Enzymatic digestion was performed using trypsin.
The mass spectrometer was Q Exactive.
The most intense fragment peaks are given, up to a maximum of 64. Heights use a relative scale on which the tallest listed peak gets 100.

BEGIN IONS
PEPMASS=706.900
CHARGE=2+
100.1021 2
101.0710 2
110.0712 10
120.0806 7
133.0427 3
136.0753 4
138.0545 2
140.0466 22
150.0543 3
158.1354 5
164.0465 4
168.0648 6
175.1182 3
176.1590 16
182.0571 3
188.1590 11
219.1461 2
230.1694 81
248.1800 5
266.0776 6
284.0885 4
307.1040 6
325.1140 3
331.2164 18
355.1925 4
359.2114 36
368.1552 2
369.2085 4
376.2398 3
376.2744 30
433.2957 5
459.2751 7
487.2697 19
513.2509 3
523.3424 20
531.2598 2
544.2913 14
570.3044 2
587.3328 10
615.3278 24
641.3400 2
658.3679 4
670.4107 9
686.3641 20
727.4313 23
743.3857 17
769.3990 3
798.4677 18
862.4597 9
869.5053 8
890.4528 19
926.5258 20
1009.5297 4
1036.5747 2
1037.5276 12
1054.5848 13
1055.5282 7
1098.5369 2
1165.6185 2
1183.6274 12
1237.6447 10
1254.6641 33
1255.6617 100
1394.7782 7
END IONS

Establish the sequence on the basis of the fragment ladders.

The precursor's neutral mass is 1411.785 Da, given m/z 706.900 and charge 2+.

The y ladder begins at 19.018 (water plus a proton) and is read from the C-terminus:
y1 376.2744: +357.2566 = K(+229.16)
y2 523.3424: +147.0680 = F
y3 670.4107: +147.0683 = F
y4 727.4313: +57.0206 = G
y5 798.4677: +71.0364 = A
y6 869.5053: +71.0376 = A
y7 926.5258: +57.0205 = G
y8 1054.5848: +128.0590 = Q
MH+ minus the last y ion: 358.21 = E with the terminal +229.16

From a start of one proton (1.007), the b ions read from the N-terminal end:
b1 359.2114: +358.2041 = E with the terminal +229.16
b2 487.2697: +128.0583 = Q
b3 544.2913: +57.0216 = G
b4 615.3278: +71.0365 = A
b5 686.3641: +71.0363 = A
b6 743.3857: +57.0216 = G
b7 890.4528: +147.0671 = F
b8 1037.5276: +147.0748 = F
Remaining mass between the last b ion and MH+ - H2O: 357.25 = K(+229.16)

For the matched peptide, [TMT6plex]-EQGAAGFFK[TMT6plex], the calculated mass is 1411.787 Da.

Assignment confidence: confident
Matched peaks:
immonium Q	101.0710
immonium F	120.0806
tag ion	230.1694
a1	331.2164
b1	359.2114
y1	376.2744
a2	459.2751
b2	487.2697
y2	523.3424
b3	544.2913
a4	587.3328
b4	615.3278
a5	658.3679
y3	670.4107
b5	686.3641
y4	727.4313
b6	743.3857
y5	798.4677
a7	862.4597
y6	869.5053
b7	890.4528
y7	926.5258
a8	1009.5297
b8	1037.5276
y8	1054.5848